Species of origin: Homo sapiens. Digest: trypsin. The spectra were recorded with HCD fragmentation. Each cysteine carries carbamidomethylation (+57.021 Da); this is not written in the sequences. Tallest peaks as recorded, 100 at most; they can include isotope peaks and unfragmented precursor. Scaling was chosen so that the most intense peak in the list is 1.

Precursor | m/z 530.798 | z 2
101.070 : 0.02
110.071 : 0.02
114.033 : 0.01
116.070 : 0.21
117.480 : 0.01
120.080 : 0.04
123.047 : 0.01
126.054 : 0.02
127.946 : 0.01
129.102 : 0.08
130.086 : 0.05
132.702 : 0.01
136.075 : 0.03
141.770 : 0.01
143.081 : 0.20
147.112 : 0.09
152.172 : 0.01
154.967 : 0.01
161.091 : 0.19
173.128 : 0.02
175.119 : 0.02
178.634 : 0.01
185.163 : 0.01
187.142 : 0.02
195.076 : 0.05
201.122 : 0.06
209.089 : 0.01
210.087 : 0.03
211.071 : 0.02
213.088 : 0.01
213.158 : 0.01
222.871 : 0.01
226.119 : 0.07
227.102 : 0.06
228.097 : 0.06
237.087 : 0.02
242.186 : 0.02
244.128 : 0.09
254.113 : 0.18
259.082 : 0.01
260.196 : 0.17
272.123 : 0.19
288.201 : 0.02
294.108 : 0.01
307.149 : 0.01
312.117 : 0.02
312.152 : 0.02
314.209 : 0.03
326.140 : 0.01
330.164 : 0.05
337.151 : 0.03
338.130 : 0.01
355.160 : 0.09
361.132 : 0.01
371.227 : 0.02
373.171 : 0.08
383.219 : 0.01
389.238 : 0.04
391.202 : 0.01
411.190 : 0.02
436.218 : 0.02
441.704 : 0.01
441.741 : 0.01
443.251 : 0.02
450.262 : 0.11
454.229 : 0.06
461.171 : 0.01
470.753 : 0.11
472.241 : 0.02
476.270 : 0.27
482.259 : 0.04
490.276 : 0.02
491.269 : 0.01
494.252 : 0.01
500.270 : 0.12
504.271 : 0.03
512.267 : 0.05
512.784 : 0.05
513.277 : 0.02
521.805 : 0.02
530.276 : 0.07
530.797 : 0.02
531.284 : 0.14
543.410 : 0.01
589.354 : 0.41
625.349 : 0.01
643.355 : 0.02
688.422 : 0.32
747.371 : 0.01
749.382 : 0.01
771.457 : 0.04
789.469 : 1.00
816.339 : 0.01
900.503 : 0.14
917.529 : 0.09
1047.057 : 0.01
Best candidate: [Acetyl]-TQTVLSELK (0.99)
Share of listed intensity explained: 67%; Neutral mass: 1059.581 Da
Fragment assignments:
y7+	789.469
y5+	589.354
y6+	688.422
y4+	476.270
a1+	116.070
b2+	272.123
b2-H2O+	254.113
y2+	260.196
y8-NH3+	900.503
y8-H2O++	450.262
y8+	917.529
a2+	244.128
b3-H2O+	355.160
y1+	147.112
b3+	373.171
y1-H2O+	129.102
b4-H2O+	454.229
internal TV	201.122
internal LSE	330.164
y1-NH3+	130.086
y7-H2O+	771.457
y3+	389.238
internal TVL	314.209
internal LSEL	443.251
Q immonium	101.070
internal LSE-H2O	312.152
y3-H2O+	371.227
internal TV-CO	173.128
p++	530.797
b4+	472.241
y2-H2O+	242.186
internal VL	213.158
internal VL-CO	185.163